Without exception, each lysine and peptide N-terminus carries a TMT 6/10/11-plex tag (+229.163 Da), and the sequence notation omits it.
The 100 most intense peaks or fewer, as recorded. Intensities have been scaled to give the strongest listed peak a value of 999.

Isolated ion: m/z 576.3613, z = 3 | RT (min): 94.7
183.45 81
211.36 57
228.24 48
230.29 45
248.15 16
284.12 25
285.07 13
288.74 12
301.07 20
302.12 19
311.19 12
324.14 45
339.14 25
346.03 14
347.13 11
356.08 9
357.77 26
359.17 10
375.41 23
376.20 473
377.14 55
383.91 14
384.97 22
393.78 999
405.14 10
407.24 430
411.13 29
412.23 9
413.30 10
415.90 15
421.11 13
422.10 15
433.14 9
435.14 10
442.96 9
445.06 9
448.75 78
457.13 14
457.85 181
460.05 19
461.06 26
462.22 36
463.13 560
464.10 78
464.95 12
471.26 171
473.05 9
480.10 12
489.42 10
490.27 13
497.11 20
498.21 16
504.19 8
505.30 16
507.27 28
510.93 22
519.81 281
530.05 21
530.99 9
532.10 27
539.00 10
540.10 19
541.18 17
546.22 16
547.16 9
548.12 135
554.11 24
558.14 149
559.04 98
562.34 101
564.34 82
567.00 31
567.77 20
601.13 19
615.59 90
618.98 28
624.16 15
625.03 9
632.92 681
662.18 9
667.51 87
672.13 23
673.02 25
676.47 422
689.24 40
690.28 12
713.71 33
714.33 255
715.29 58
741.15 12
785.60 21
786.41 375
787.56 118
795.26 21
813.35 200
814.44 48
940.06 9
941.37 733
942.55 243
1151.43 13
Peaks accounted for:
* 376.20 = y1 +K
* 463.13 = y2 +S
* 689.24 = y4 +II
* 786.41 = y5 +P
* 393.78 = y5++
* 457.85 = y6++ +Q
* 507.27 = y7++ +V
* 564.34 = y8++ +I
* 714.33 = b4
* 813.35 = b5 +V
* 407.24 = b5++
* 941.37 = b6 +Q
* 471.26 = b6++
* 519.81 = b7++ +P
* 632.92 = b9++ +II
* 676.47 = b10++ +S
* 448.75 = y6-H2O++
* 462.22 = b6-H2O++
* 667.51 = b10-H2O++
* 377.14 = y1 13C
* 464.10 = y2 13C
* 690.28 = y4 13C
* 715.29 = b4 13C
* 787.56 = y5 13C
* 814.44 = b5 13C
* 942.55 = b6 13C
Assignment: LEEIVQPIISK, probability 99%
Modified residues: only the fixed ones
Monoisotopic mass: 1726.0646 Da
Precursor mass error: -1.5 ppm
Explained intensity: 78%
Backbone bonds with an ion: 7 of 10
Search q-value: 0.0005
Protein match: Endoplasmic reticulum chaperone BiP (HSPA5, P11021)
Protein positions: 623-633
Species: Homo sapiens
Order not fixed by the main ion series: L1-E3

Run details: Derived from Homo sapiens. Experimental condition: strain: WM3918; material: melanoma cells; genotype: CRKL overexpression; extract: anti-V5 immunoprecipitation; multiplexed groups: V5-tagged CRKL bait (6 replicates) and untagged CRKL control (5 replicates). Digest: trypsin. Precursors were fragmented using CID; instrument: Orbitrap Fusion Lumos. Fragment tolerance: 0.5 m/z.